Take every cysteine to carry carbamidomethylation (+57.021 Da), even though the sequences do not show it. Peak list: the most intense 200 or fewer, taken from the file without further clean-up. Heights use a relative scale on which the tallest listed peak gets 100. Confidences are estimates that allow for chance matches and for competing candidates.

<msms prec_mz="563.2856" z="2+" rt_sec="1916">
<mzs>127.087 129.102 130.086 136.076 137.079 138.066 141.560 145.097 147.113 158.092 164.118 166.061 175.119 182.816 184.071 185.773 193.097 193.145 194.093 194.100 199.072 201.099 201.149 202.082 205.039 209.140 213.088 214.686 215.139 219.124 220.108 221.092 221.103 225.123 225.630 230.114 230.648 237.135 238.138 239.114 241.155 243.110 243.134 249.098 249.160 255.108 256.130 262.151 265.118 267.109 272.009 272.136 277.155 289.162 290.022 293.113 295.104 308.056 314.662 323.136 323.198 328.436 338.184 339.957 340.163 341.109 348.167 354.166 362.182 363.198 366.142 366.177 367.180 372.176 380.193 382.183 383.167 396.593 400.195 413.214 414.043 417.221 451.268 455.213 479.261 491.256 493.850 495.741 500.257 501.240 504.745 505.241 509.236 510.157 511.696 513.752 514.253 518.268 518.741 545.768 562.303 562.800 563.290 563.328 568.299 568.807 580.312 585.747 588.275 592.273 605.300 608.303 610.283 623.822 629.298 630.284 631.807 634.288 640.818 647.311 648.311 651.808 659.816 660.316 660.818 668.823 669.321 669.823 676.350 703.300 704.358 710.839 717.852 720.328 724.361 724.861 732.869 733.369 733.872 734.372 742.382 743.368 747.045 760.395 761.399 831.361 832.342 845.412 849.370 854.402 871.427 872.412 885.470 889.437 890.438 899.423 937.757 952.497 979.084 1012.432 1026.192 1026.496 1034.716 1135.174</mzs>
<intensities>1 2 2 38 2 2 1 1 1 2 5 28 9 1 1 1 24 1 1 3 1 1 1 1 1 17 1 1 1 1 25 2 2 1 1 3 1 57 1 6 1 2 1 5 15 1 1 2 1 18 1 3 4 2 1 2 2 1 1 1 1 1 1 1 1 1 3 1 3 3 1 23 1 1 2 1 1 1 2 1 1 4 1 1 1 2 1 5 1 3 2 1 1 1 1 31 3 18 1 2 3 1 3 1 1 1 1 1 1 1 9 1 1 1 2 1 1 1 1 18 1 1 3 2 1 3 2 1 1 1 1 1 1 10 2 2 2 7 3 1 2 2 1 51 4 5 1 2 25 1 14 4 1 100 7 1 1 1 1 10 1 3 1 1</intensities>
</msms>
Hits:
* VHQ(deam)LETQNR (0.99)
Modifications: deamidation on Q3 | Monoisotopic mass: 1124.5574 Da | Intensity explained: 56% | Organism: Homo sapiens | Precursor neutral mass: 1124.557 Da
Ions assigned:
y7	889.437
b2	237.135
y6	760.395
y8²⁺	513.752
b3	366.177
int. HQ(deam)	267.109
y5	647.311
y4	518.268
a2	209.140
y7-H2O	871.427
y1	175.119
y7+i	890.438
int. HQ(deam)-CO	239.114
y7-NH3	872.412
y6+i	761.399
y3	417.221
y8	1026.496
y8²⁺+i	514.253
y4-NH3	501.240
b3-H2O	348.167
y2-NH3	272.136
int. TQ	230.114
y2	289.162
y8-H2O²⁺	504.745
y1-NH3	158.092
int. HQ(deam)L	380.193
y6-H2O	742.382
y3-NH3	400.195
y6-NH3	743.368
int. QN	243.110
y5-H2O	629.298
int. HQ(deam)LE	509.236
int. Q(deam)L	243.134
b5	608.303
b4	479.261
y5+i	648.311
y8-NH3²⁺	505.241
int. Q(deam)L-CO	215.139
int. Q(deam)LE-H2O	354.166
y5-NH3	630.284
b3+i	367.180
b2+i	238.138
a4	451.268
a5	580.312
y4-H2O	500.257
b2-H2O	219.124
int. Q(deam)LE	372.176
a3	338.184

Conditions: The sample was prepared from Homo sapiens. Experimental condition: clinical group: histologically normal; time: fetal; material: brain; extract: basic reversed-phase peptide fractionation; method: basic reversed-phase fractionation, LTQ Orbitrap Elite; fraction: 04. Peptides were produced with trypsin as the protease. Fragmented using HCD.